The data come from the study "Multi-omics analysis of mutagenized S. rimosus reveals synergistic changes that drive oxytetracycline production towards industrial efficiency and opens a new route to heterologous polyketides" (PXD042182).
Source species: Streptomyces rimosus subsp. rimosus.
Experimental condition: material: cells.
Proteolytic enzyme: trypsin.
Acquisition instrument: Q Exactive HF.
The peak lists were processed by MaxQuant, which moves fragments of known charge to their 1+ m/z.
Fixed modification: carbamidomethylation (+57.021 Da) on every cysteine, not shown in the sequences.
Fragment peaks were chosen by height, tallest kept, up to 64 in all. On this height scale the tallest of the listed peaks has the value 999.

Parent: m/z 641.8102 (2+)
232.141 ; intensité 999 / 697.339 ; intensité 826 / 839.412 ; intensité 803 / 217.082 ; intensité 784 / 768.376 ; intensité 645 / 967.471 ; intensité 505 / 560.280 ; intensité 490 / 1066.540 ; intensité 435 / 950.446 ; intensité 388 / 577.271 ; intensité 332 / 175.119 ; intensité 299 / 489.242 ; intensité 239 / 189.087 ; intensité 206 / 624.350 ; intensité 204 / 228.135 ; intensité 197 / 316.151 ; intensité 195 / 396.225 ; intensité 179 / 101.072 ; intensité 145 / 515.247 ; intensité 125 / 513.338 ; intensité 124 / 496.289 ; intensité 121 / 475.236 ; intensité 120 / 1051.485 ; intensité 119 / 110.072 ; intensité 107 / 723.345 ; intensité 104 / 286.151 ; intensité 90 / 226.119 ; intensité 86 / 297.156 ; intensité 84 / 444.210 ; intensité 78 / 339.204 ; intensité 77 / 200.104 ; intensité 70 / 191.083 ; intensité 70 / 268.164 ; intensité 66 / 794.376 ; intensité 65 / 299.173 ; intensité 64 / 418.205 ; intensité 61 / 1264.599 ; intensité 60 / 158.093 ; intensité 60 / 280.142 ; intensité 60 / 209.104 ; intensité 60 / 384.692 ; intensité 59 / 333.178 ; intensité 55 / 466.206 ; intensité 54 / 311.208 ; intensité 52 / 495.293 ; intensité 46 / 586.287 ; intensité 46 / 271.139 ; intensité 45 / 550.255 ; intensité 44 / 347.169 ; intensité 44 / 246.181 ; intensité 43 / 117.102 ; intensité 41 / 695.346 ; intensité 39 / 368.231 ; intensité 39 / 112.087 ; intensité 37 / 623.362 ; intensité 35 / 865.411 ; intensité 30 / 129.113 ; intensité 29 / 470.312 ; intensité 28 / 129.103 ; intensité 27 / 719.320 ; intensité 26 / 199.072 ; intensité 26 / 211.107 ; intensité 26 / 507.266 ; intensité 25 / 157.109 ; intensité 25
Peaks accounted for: y1+ +R = 175.119, y2+ +G = 232.141, y3+ +D = 347.169, y4+ +A = 418.205, y5+ +A = 489.242, y6+ +A = 560.280, y7+ +H = 697.339, y8+ +A = 768.376, y8++ = 384.692, y9+ +A = 839.412, y10+ +Q = 967.471, y11+ +V = 1066.540, b2+ +SE = 217.082, b3+ +V = 316.151, b4+ +Q = 444.210, b5+ +A = 515.247, b6+ +A = 586.287, b7+ +H = 723.345, b8+ +A = 794.376, b9+ +A = 865.411, b11+ +AD = 1051.485, y1-H2O+ = 157.109, y1-NH3+ = 158.093, y10-NH3+ = 950.446, y10-H2O++ = 475.236, b2-H2O+ = 199.072, a2+ = 189.087, a7+ = 695.346, int(QA) = 200.104, int(AH) = 209.104, int(VQ) = 228.135, int(QAA) = 271.139, int(AAH) = 280.142, int(VQA) = 299.173, Imm-Q = 101.072, Imm-H = 110.072, Imm-R-NH3 = 112.087, Imm-R = 129.113
Peptide call: SEVQAAHAAADGR, probability 99%
Modifications: none
Precursor mass error: -0.3 ppm
Cleavages seen: 11 of 12
Organism: Streptomyces rimosus
Neutral mass: 1281.606 Da